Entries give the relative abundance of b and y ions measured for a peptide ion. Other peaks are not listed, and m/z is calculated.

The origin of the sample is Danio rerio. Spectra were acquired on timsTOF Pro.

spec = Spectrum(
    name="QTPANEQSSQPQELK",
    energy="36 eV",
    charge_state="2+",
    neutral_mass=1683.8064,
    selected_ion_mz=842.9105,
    masses=[230.114,260.197,327.166,389.239,398.203,512.246,517.298,614.351,641.289,742.409,769.348,829.441,856.380,916.473,1044.532,1071.470,1287.618,1455.707],
    heights=[53,62,42,32,12,12,48,100,12,12,33,64,14,45,55,25,41,58],
    ann=["b2","y2","b3","y3","b4","b5","y4","y5","b6","y6","b7","y7","b8","y8","y9","b10","y11","y13"]
)

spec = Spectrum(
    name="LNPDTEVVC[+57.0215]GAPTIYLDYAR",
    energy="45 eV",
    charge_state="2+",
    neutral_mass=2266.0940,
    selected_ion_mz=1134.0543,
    masses=[524.246,541.262,637.330,670.304,769.373,800.394,868.441,913.478,1014.525,1028.472,1111.578,1156.530,1239.637,1399.667],
    heights=[20,26,39,100,51,12,51,22,34,57,40,10,26,14],
    ann=["y4","b5","y5","b6","b7","y6","b8","y7","y8","b9","y9","b11","y11","y12"]
)

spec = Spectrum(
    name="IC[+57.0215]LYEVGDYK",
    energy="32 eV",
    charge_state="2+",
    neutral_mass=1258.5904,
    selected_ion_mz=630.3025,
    masses=[274.122,310.176,387.206,425.203,482.225,550.269,581.293,679.312,710.336,778.380,835.402,873.399,986.483,1146.514],
    heights=[42,20,23,11,79,10,73,9,39,4,4,100,58,40],
    ann=["b2","y2","b3","y3","y4","b4","y5","b5","y6","b6","b7","y7","y8","y9"]
)